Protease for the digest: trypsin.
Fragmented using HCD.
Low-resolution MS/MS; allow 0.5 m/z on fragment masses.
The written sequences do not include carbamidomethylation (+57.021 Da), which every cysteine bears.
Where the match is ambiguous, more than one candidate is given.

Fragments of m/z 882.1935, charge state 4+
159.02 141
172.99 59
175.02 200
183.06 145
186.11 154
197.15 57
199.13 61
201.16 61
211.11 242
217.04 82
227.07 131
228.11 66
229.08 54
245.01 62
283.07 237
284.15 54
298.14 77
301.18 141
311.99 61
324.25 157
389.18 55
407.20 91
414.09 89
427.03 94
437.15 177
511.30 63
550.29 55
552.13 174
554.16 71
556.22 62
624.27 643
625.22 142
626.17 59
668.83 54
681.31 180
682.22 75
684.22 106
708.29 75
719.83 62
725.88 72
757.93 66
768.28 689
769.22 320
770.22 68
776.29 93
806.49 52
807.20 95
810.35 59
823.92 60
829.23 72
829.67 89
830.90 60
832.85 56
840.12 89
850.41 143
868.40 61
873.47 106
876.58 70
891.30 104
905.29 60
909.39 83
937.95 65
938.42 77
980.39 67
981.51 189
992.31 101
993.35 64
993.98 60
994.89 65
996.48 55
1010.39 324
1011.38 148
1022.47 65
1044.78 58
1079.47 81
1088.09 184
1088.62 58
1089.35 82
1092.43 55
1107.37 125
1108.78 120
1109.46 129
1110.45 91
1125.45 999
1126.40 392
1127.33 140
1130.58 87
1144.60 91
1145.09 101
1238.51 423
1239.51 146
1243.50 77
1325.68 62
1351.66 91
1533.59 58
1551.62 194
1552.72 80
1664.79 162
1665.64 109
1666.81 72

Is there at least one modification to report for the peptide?
The answer is no.

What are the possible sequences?
- DGKPLLPEAEEKPKPLSESELIDELSEDFDR (99%)

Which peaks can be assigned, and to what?
172.99: b2, 175.02: y1, 283.07: b3-H2O, 301.18: b3, 437.15: y3, 511.30: b5, 552.13: y4, 624.27: b6, 625.22: b6 13C, 681.31: y5, 682.22: y5 13C, 768.28: y6, 769.22: y6 13C, 806.49: b15-H2O^2, 850.41: b8, 992.31: b27^3 or y8-H2O, 1010.39: y8, 1011.38: y8 13C, 1022.47: a10, 1088.09: b20^2, 1107.37: y9-H2O, 1125.45: y9, 1126.40: y9 13C, 1145.09: b21^2, 1238.51: y10, 1239.51: y10 13C, 1351.66: y11

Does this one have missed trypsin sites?
The peptide contains none.

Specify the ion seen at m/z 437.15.
m/z 437.15 is identified as y3, representing the last 3 residues (FDR), charge 1+.

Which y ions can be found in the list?
y1, y3, y4, y5, y6, y8, y9, y10 and y11.

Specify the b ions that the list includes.
b2, b3, b5, b6, b8, b20 and b21.